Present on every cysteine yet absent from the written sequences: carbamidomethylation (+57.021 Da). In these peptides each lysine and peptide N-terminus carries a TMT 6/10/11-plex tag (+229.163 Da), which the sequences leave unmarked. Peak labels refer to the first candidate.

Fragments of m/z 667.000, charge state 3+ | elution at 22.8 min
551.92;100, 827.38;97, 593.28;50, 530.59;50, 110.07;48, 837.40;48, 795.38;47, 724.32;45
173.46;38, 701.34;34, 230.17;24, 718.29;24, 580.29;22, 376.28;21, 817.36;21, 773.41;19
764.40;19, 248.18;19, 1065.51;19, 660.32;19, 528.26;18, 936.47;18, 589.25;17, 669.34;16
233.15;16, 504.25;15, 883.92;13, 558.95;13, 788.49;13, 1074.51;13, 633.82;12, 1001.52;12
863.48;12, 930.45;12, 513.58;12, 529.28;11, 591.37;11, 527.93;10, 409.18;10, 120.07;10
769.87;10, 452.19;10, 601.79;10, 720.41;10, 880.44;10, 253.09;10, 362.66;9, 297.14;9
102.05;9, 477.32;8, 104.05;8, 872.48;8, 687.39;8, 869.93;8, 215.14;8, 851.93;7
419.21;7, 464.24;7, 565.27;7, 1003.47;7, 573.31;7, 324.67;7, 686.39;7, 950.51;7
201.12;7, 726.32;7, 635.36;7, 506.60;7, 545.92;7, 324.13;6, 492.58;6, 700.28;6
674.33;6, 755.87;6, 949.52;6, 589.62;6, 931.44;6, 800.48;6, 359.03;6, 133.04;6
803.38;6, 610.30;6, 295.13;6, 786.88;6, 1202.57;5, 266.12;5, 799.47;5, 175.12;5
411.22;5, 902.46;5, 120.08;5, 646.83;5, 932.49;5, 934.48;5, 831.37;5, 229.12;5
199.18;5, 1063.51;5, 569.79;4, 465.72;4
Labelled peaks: 120.07 (y1 +T) | 233.15 (y2 +L) | 934.48 (y8) | 1063.51 (y9 +E) | 464.24 (b2 +SM(+15.99)) | 593.28 (b3 +E) | 724.32 (b4 +M) | 837.40 (b5 +L) | 936.47 (b6 +V) | 1065.51 (b7 +E) | 1202.57 (b8 +H) | 601.79 (b8++) | 701.34 (b10++ +QA) | 769.87 (b11++ +H) | 827.38 (b12++ +D) | 883.92 (b13++ +I) | 102.05 (y1-H2O) | 215.14 (y2-H2O) | 529.28 (b3-CH4SO) | 660.32 (b4-CH4SO) | 773.41 (b5-CH4SO) | 872.48 (b6-CH4SO) | 1001.52 (b7-CH4SO) | 324.13 (internal AHD) | 452.19 (internal QAHD) | 104.05 (imm. M) | 110.07 (imm. H) | 230.17 (tag ion)
Leading candidate: SM(+15.99)EMLVEHQAHDILT
Match confidence: very strong
Elemental formula: C82[13C]4H140N21[15N]O28S2; Monoisotopic mass: 1997.9753 Da; Share of listed intensity explained: 40%; Bond coverage: 12 of 14; Protein: 26S proteasome non-ATPase regulatory subunit 13 (PSMD13, Q9UNM6); Residues: 362-376; Measured neutral mass: 1997.978 Da

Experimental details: Source species: Homo sapiens. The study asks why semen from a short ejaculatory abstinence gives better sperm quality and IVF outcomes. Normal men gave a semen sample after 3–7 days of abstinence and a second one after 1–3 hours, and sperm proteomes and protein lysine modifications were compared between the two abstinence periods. Conditions of this sample: material: sperm from semen; clinical group: normal. Protein digestion was performed with trypsin. These are HCD spectra acquired on Orbitrap Fusion.